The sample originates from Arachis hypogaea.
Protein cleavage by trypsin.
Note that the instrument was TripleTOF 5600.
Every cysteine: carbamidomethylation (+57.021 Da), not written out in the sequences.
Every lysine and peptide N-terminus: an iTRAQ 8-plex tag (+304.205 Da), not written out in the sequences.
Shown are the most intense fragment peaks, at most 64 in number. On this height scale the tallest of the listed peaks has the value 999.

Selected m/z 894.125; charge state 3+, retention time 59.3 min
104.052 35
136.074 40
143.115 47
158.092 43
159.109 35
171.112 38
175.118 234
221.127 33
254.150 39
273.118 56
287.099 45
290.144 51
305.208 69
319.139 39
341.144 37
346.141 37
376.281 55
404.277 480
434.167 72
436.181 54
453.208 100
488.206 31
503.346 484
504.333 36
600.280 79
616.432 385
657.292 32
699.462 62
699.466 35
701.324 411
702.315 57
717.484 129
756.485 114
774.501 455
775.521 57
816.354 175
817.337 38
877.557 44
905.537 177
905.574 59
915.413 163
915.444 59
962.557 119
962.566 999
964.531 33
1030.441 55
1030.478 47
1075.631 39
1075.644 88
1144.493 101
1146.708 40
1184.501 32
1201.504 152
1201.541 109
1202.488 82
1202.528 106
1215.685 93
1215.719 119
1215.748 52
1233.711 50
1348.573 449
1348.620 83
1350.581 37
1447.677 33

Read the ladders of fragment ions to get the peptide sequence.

The precursor's neutral mass is 2679.353 Da, given m/z 894.125 and charge 3+.

y ladder from the C-terminus, baseline water + proton = 19.018:
y1 175.118: +156.100 = R
y2 290.144: +115.026 = D
y3 453.208: +163.064 = Y
y4 600.280: +147.072 = F
y5 701.324: +101.044 = T
y6 816.354: +115.030 = D
y7 915.413: +99.059 = V
y8 1030.441: +115.028 = D
y9 1144.493: +114.052 = N
y10 1201.504: +57.011 = G
y11 1348.573: +147.069 = F
Spacing between the final y ion and MH+: 1331.79 = residues not identified by this step

The b series goes from the N-terminus, and its starting value is a proton (1.007):
b1 404.277: +403.270 = V with the terminal +304.21
b2 503.346: +99.069 = V
b3 616.432: +113.086 = L/I
b4 717.484: +101.052 = T
b5 774.501: +57.017 = G
b6 905.537: +131.036 = M
b7 962.566: +57.029 = G
b8 1075.644: +113.078 = L/I
b10 1233.711: +158.067 = a gap, perhaps A + S, or G + T

Across the two ladders, b 1233.711 to the complement of y 1348.573: 99.08 = V

So far the sequence reads VVLTGMGL[158.067 Da]VFGNDVDTFYDR, with masses in place of the unread parts. Mass does not tell L from I, so L stands for either.

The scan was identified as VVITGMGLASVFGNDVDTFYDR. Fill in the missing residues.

AS weighs 158.069, for the gap of 158.067.
Total: 2679.352 Da calculated, 2679.353 Da from the precursor.

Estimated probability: 0.99
Assigned peaks: y1 175.118 | y2 290.144 | y3 453.208 | y4 600.280 | y5 701.324 | y6 816.354 | y7 915.413 | y8 1030.441 | y9 1144.493 | y10 1201.504 | y11 1348.573 | b1 404.277 | b2 503.346 | b3 616.432 | b4 717.484 | b5 774.501 | b6 905.537 | b7 962.566 | b8 1075.644 | b10 1233.711 | y1-17 158.092 | y2-17 273.118 | y3-17 436.181 | y10-17 1184.501 | b4-18 699.466 | b5-18 756.485 | b10-18 1215.719 | a1 376.281 | int GL 171.112 | int GND 287.099 | int FGN 319.139 | int FGND 434.167 | M immonium 104.052 | Y immonium 136.074